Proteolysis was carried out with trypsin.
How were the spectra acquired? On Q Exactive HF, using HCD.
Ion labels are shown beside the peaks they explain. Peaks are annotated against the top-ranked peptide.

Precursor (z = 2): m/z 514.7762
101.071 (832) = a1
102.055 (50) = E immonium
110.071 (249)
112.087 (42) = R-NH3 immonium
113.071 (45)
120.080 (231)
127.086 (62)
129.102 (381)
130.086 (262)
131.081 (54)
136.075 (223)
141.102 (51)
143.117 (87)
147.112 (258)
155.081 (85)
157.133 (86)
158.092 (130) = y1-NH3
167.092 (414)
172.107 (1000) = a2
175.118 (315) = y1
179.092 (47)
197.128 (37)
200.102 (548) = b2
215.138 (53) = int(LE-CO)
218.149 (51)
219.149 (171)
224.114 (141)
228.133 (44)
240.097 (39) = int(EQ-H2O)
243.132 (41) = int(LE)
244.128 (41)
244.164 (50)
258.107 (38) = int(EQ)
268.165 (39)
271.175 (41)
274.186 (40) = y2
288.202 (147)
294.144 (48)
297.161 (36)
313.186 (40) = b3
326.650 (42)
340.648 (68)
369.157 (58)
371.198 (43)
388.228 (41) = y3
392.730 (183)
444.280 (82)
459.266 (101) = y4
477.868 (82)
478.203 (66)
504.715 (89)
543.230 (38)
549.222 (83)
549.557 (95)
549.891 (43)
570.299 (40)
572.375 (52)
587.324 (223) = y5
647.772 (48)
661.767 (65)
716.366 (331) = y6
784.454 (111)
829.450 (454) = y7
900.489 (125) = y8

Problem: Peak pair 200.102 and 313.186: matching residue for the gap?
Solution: The spacing of 113.084 matches leucine or isoleucine (L/I), whose residue mass is 113.084.

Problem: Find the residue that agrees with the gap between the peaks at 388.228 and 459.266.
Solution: The difference is 71.038, which corresponds to alanine (A), residue mass 71.037.

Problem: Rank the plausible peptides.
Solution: [Carbamidomethyl]-AALEQANVR
Estimated probability: 0.85
Competing matches: anything else, probability 0.15

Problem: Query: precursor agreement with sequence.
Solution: Referenced to the computed m/z of 514.7778, the error is -3.1 ppm.

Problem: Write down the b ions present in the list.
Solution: b2 and b3.

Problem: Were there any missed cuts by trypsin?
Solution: Count: 0.